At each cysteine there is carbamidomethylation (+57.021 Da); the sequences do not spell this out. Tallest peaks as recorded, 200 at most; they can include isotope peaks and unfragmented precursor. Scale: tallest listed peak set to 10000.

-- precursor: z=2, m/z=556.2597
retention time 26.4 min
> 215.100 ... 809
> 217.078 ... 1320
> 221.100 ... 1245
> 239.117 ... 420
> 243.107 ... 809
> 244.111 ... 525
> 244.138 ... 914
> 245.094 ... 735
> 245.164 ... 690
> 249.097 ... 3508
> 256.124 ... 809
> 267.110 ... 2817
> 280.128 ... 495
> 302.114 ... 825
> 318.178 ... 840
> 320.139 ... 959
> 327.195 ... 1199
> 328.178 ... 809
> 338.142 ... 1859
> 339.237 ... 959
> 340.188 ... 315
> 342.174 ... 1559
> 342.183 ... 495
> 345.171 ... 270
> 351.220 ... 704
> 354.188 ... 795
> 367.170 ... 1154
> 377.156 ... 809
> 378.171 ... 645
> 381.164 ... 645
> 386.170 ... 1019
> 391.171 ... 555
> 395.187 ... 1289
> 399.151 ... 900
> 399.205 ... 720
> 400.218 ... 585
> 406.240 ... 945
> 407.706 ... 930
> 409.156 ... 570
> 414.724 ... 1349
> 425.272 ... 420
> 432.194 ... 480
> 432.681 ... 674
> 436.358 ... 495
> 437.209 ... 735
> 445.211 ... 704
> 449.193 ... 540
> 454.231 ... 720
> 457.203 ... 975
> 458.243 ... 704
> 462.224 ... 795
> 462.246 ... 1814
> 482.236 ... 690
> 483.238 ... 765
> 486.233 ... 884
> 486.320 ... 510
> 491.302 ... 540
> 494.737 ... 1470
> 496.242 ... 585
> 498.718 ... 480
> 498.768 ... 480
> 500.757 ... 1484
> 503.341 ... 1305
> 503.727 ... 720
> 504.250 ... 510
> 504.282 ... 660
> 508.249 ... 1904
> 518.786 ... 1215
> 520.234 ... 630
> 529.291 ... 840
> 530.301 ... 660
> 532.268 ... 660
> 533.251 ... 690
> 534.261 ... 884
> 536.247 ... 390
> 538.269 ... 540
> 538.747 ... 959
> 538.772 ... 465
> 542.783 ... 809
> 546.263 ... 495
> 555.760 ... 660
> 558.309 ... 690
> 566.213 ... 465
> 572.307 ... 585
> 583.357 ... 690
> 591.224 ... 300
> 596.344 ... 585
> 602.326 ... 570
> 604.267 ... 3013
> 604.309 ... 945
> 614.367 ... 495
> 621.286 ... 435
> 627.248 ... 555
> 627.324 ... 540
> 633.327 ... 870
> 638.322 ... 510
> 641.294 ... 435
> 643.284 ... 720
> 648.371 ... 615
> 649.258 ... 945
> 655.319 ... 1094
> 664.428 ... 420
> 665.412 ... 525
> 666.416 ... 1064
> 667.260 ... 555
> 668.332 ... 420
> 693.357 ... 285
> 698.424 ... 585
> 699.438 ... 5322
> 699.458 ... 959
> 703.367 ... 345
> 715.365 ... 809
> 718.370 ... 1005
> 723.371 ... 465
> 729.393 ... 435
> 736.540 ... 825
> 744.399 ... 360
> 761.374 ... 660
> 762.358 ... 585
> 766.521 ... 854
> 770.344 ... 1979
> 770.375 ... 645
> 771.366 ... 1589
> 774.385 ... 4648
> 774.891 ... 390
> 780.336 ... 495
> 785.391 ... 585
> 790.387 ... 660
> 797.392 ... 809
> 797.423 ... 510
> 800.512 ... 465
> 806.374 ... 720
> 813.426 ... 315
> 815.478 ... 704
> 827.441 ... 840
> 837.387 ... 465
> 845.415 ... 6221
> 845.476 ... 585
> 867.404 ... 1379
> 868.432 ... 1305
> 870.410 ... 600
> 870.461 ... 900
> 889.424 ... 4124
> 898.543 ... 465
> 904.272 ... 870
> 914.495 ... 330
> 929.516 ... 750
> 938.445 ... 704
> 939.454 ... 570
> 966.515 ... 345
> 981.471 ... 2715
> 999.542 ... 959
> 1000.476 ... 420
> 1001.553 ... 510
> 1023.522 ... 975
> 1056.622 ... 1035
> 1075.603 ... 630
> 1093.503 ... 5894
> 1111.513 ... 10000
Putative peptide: EHAGLFDVSH
Estimated probability: 0.99
Elemental formula: C49H70N14O16 | Theoretical neutral mass: 1110.5094 Da | Intensity explained: 28% | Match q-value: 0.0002 | Source protein: aminomethyltransferase (gcvT, A0A0H3CD57) | Protein positions: 52-61 | Taxon: Caulobacter vibrioides | Observed mass: 1110.505 Da
Peak annotations:
- a2, 239.12
- y2, 243.11
- b2-H2O, 249.10
- b2, 267.11
- int(GLF), 318.18
- b3-H2O, 320.14
- b3, 338.14
- y3, 342.17
- b4-H2O, 377.16
- y4, 457.20
- b5, 508.25
- y5, 604.27
- a6, 627.32
- b6, 655.32
- b7, 770.34
- y7, 774.39
- y8, 845.42
- b9-H2O, 938.45
- b9-H2O iso1, 939.45
- precursor, 1111.51

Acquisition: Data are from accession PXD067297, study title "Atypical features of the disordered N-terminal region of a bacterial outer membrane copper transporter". Sample: Caulobacter vibrioides NA1000. Sample details: strain: NA1000; medium: PYE. Peptides were produced with trypsin as the protease. The mass spectrometer used for acquisition was timsTOF Pro.